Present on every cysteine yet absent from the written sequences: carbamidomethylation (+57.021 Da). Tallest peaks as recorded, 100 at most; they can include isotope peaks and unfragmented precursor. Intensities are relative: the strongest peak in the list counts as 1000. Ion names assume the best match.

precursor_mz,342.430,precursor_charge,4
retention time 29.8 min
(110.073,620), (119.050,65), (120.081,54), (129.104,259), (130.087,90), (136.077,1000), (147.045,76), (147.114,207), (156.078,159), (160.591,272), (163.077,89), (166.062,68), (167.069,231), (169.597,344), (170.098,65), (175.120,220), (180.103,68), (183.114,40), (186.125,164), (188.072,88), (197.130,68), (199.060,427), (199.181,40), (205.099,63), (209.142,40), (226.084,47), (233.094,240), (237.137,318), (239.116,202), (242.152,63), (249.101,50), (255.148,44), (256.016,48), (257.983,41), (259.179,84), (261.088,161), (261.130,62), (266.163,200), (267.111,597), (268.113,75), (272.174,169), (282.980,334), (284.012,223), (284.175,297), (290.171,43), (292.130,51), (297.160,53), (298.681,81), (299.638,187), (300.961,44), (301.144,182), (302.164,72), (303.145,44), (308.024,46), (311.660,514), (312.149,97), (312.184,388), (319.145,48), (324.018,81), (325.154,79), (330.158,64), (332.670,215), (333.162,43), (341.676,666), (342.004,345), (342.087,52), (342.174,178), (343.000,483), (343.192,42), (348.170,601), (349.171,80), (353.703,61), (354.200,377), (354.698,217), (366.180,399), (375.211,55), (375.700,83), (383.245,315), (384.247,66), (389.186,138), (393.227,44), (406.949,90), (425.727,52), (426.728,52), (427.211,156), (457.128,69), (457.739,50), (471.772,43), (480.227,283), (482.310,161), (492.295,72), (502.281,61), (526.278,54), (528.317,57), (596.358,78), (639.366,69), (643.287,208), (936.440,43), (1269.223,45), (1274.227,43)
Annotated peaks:
y1	147.114
y2	284.175
y3	383.245
y4	482.310
y5	596.358
y5^2	298.681
b2	267.111
b3	366.180
b4	480.227
b5	643.287
y1-H2O	129.104
y1-NH3	130.087
y2-H2O	266.163
y5-NH3^2	290.171
y6-NH3^2	354.200
b2-H2O	249.101
b3-H2O	348.170
a2	239.116
H immonium	110.073
Y immonium	136.077
b2+i	268.113
b3-H2O+i	349.171
y6-NH3^2+i	354.698
y3+i	384.247
Likeliest peptide: HEVNYQNVVHK
Confidence in the match: 99%
Modifications: none; Elemental formula: C60H91N19O18; From protein: Zinc finger MYM-type protein 4 (ZMYM4, Q5VZL5); Observed mass: 1365.691 Da

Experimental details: Derived from Homo sapiens. The protein sample was treated with trypsin for digestion. The fragmentation method was HCD.